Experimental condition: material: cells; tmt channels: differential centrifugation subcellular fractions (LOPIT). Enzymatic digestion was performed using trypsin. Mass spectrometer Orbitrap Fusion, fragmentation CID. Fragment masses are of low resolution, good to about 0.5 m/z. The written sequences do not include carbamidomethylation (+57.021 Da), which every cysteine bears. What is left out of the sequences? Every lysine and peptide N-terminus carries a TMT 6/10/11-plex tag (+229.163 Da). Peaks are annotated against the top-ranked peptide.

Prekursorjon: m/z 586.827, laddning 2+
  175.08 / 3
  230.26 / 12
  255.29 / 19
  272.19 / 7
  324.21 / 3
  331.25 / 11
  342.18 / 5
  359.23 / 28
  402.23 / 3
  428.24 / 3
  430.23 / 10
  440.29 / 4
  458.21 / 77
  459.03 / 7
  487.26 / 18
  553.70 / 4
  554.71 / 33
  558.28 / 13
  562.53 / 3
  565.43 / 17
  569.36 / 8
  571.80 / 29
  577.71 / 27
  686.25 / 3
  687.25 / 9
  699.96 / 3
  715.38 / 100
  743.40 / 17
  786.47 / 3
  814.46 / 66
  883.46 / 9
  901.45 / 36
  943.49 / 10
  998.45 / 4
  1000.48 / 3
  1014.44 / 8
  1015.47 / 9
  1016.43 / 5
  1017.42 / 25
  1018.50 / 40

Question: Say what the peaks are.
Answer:
y(1) +R: 175.08
y(2) +P: 272.19
y(4) +VS: 458.21
y(6) +VE: 686.25
y(7) +G: 743.40
y(8) +A: 814.46
b(2) +EA: 430.23
b(3) +G: 487.26
b(5) +VE: 715.38
b(7) +VS: 901.45
b(8) +P: 998.45
y(3)-NH3: 342.18
y(4)-H2O: 440.29
b(7)-H2O: 883.46
a(1): 331.25
a(2): 402.23
a(6): 786.47
y(3) or b(1): 359.23
p-H2O++: 577.71
y(4) 13C: 459.03

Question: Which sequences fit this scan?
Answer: EAGVEVSPR, 99%

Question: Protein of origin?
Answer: Ribosome production factor 1 (PAPYR_6219, A0ABQ8UI52), residues 32 to 40.